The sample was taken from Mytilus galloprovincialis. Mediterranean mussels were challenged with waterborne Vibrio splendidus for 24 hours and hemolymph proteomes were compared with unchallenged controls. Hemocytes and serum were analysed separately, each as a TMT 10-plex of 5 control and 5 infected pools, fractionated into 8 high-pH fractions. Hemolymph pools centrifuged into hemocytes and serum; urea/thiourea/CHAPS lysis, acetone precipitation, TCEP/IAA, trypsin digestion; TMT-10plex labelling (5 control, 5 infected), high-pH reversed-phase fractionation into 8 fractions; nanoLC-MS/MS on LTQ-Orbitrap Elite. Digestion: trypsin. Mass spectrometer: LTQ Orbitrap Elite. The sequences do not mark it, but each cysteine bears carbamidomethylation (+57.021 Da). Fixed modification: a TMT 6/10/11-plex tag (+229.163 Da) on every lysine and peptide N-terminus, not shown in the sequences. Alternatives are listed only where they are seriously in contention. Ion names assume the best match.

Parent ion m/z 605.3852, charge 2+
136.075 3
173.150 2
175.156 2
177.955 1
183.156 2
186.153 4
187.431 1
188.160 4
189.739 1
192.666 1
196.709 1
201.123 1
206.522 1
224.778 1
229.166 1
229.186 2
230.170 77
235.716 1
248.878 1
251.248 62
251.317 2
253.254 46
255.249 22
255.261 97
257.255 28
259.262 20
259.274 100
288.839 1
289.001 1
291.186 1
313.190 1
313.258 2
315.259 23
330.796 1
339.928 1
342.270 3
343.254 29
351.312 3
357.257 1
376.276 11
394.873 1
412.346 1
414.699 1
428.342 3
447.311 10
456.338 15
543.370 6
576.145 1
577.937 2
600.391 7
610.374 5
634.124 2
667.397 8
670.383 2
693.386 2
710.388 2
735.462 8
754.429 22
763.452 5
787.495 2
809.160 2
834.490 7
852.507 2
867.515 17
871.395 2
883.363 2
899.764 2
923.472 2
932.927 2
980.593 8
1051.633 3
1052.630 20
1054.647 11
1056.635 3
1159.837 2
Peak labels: 376.276 -> y1 +K, 447.311 -> y2 +A, 610.374 -> y3 +Y, 667.397 -> y4 +G, 754.429 -> y5 +S, 867.515 -> y6 +I, 343.254 -> b1 +I, 456.338 -> b2 +I, 543.370 -> b3 +S, 600.391 -> b4 +G, 763.452 -> b5 +Y, 834.490 -> b6 +A, 315.259 -> a1, 428.342 -> a2, 735.462 -> a5, 136.075 -> imm(Y), 230.170 -> whole tag
Best hit: IISGYAK (99%)
Error: +2.0 ppm; Matched intensity: 34%; Cleavages seen: 6 of 6; Measured neutral mass: 1208.756 Da